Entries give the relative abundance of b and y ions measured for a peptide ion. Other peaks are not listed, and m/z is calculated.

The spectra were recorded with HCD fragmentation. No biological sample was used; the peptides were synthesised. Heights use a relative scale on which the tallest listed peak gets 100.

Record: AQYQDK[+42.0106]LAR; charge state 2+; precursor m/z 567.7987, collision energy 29
175.119 7 y1
200.103 50 b2
246.156 9 y2
359.240 7 y3
363.166 6 b3
386.719 2 y6 2+
468.251 13 y7 2+
529.346 13 y4
532.280 1 y8 2+
644.373 30 y5
772.431 36 y6
935.495 100 y7

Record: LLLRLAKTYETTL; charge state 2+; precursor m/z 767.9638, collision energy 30
132.102 14 y1
227.175 42 b2
233.150 48 y2
334.197 29 y3
455.316 17 b8 2+
463.240 11 y4
496.361 25 b4
536.847 11 b9 2+
601.369 52 b10 2+
609.445 20 b5
626.303 12 y5
651.893 55 b11 2+
654.880 11 y11 2+
680.482 100 b6
702.417 49 b12 2+
711.422 56 y12 2+
808.577 84 b7
855.446 18 y7
909.624 60 b8
1072.688 26 b9
1201.730 78 b10
1302.778 20 b11

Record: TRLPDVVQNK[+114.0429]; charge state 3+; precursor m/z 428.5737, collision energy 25
252.132 4 y3 2+
258.156 2 b2
261.156 18 y1
292.164 4 b5 2+
301.666 4 y4 2+
341.698 11 b6 2+
371.240 4 b3
375.199 19 y2
391.232 8 b7 2+
455.261 2 b8 2+
503.257 8 y3
583.320 50 b5
602.326 7 y4
682.388 100 b6
701.394 1 y5
781.457 21 b7
909.515 2 b8

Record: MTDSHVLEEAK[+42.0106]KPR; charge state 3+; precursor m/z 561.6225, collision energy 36
175.119 14 y1
233.095 9 b2
272.172 41 y2
285.690 10 y4 2+
321.208 12 y5 2+
385.730 2 y6 2+
400.267 28 y3
450.251 3 y7 2+
506.793 11 y8 2+
556.327 2 y9 2+
570.372 31 y4
572.213 10 b5
624.857 23 y10 2+
641.409 37 y5
668.373 22 y11 2+
671.282 11 b6
725.886 18 y12 2+
770.452 36 y6
776.410 46 y13 2+
784.366 3 b7
899.495 51 y7
913.408 7 b8
1012.579 100 y8
1111.647 40 y9

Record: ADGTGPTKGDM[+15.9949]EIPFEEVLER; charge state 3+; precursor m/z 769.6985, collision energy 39
175.119 21 y1
187.071 9 b2
244.093 6 b3
304.162 2 y2
345.140 2 b4
417.246 5 y3
509.764 5 y8 2+
516.314 13 y4
600.262 1 b7
645.357 13 y5
728.357 2 b8
774.399 18 y6
900.406 4 b10
921.468 23 y7
1018.520 100 y8
1047.441 1 b11
1176.484 7 b12

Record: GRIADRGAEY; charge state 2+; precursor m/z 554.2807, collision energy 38
182.081 67 y1
214.130 44 b2
311.124 5 y2
327.214 5 b3
335.193 48 b6 2+
363.704 11 b7 2+
398.251 11 b4
399.222 16 b8 2+
463.744 84 b9 2+
513.278 100 b5
525.770 8 y9 2+
595.283 67 y5
710.310 19 y6
781.348 77 y7
894.432 76 y8

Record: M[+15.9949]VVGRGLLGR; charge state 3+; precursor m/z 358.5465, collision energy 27
175.119 4 y1
232.140 5 y2
247.111 3 b2
345.224 8 y3
346.180 1 b3
364.730 41 y7 2+
414.264 100 y8 2+
458.309 1 y4
463.798 28 y9 2+
515.330 5 y5
671.431 1 y6

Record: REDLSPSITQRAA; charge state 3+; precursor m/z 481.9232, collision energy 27
161.092 9 y2
273.653 11 y5 2+
301.151 5 b5 2+
317.193 7 y3
330.195 3 y6 2+
401.178 18 b3
422.238 39 y8 2+
445.252 30 y4
500.259 3 b9 2+
514.262 30 b4
546.299 100 y5
601.294 80 b5
659.383 27 y6
746.416 22 y7
785.379 29 b7
843.468 10 y8
898.463 5 b8

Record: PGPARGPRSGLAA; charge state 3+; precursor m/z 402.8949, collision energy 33
155.081 7 b2
161.092 9 y2
395.228 1 b8 2+
467.254 15 b10 2+
478.275 2 y10 2+
523.796 29 b11 2+
526.802 36 y11 2+
555.312 100 y12 2+
559.315 10 b12 2+
728.405 3 y8

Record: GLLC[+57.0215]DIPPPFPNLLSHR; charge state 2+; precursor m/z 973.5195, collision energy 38
171.113 9 b2
175.119 11 y1
284.197 16 b3
312.178 3 y2
399.210 11 y3
492.275 3 y8 2+
512.294 7 y4
540.801 5 y9 2+
559.254 7 b5
589.327 57 y10 2+
625.378 4 y5
637.854 6 y11 2+
739.421 3 y6
836.474 33 y7
983.542 6 y8
1080.595 34 y9
1177.648 31 y10
1274.700 100 y11
1387.784 4 y12
1502.811 1 y13